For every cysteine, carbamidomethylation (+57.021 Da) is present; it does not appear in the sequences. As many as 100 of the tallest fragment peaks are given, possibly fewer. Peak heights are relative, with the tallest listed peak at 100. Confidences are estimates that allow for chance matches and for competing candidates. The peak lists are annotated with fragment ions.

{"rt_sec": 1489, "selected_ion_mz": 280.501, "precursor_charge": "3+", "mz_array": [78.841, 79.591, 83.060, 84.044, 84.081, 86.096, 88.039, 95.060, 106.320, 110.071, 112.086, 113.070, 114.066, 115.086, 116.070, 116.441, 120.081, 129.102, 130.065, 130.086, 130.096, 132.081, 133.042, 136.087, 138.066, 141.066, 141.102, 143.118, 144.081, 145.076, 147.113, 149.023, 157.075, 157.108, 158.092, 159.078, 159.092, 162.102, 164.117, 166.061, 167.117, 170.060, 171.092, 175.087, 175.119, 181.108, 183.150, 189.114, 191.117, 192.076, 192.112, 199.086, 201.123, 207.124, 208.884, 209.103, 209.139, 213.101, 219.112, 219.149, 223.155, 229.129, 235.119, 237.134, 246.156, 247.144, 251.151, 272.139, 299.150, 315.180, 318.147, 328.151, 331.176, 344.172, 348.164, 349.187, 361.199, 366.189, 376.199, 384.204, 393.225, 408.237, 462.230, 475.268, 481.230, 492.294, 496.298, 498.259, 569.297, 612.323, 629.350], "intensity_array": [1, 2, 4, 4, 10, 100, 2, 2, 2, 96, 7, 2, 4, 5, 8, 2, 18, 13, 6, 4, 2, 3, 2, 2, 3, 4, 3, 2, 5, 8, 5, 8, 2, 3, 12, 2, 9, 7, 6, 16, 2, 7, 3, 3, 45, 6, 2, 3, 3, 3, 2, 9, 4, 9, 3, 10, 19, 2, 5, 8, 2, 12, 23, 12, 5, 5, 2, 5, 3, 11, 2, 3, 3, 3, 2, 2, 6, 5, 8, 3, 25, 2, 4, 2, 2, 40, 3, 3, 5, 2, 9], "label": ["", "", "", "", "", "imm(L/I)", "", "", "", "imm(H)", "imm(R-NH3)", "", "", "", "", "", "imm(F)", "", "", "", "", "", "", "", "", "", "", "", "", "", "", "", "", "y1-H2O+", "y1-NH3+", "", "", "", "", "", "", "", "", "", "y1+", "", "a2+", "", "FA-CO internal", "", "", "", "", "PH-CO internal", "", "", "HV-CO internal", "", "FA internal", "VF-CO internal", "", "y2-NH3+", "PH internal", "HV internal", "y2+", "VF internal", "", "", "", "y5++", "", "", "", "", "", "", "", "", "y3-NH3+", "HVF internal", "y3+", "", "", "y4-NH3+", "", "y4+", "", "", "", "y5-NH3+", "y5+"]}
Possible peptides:
#1 IPHVFAR (99%)
Elemental formula: C40H62N12O8 | Calculated mass: 838.4814 Da | Backbone bonds with an ion: 5 of 6 | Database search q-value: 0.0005 | Observed mass: 838.481 Da

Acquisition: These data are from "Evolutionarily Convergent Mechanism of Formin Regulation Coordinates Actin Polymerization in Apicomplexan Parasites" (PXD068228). Organism: Toxoplasma gondii ME49. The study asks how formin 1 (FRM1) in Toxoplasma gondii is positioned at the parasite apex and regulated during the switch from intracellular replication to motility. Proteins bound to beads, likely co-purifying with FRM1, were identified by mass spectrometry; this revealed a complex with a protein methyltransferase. Recorded for this sample: strain: ME49; extract: in-gel tryptic digest. Proteins were digested with trypsin. Mass spectrometer used: Orbitrap Eclipse.